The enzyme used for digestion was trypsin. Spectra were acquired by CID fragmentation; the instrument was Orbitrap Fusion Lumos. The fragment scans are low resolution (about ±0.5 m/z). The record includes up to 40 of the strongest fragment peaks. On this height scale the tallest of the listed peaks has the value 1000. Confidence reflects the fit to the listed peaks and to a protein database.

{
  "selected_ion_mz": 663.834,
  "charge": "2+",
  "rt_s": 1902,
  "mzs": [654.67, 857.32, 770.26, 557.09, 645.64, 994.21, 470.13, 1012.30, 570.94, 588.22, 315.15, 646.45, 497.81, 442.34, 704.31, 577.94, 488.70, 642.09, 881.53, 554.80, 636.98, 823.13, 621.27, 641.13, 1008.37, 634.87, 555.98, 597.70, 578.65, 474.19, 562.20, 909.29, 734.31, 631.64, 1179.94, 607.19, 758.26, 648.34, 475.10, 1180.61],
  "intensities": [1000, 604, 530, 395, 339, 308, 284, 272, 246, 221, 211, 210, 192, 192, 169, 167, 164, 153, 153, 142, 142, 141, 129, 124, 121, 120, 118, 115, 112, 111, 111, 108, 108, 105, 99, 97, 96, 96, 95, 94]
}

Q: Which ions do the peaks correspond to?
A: 315.15 = y(3), 470.13 = b(5), 557.09 = b(6), 654.67 = prec-H2O 2+, 770.26 = y(7), 857.32 = y(8), 994.21 = y(9), 1012.30 = b(10)

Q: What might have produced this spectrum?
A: GGAFHSPLMNPAK
Confidence in the match: 0.99